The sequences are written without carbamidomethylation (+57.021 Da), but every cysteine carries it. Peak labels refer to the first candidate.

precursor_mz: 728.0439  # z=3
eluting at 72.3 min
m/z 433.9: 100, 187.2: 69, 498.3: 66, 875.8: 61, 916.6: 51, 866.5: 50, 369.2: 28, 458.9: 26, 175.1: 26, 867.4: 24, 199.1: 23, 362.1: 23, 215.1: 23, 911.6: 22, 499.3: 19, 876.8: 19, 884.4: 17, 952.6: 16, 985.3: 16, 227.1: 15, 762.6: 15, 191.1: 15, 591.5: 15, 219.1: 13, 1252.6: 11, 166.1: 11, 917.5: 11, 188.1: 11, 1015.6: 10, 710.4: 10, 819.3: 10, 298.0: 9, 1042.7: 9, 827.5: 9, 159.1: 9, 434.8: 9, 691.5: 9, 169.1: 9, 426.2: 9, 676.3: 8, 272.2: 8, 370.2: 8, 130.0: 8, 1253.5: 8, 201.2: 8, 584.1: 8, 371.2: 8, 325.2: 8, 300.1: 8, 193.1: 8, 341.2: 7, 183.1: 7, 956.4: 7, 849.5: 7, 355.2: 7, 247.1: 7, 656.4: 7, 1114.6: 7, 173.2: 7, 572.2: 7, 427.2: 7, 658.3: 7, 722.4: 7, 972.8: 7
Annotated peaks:
y1 175.1
y3 2+ 201.2
y4 498.3
y7 866.5
y7 2+ 433.9
y10 2+ 591.5
y12 2+ 691.5
y14 2+ 762.6
y16 2+ 875.8
y16 3+ 584.1
b2 215.1
b3 362.1
y7-NH3 849.5
a2 187.2
y4 iso1 499.3
y7 iso1 867.4
Putative peptide: TIM(ox)APEAAAESLDPRDPLLR - 0.99
PTMs: oxidation on M3; Molecular formula: C93H156N26O32S; Monoisotopic mass: 2181.1100 Da; Bonds covered: 10 of 19; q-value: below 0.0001; Protein match: Propionyl-CoA carboxylase beta chain (MSMEG_4329, A0R0B6); Location: 2-21; Protein's organism: Mycolicibacterium smegmatis; Stretches of unproven order: T1-I2, P5-E6, A9-E10, S11-D13, P14-D16

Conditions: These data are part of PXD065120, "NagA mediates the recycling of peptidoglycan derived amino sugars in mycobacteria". Biological source: Mycolicibacterium smegmatis. Experimental condition: material: whole cells; medium: Middlebrook 7H9; time: mid-exponential phase (OD600 0.8); genotype: nagA deletion mutant. The digesting enzyme was trypsin. Instrument: Orbitrap Fusion. Fragment m/z values are accurate only to about 0.5.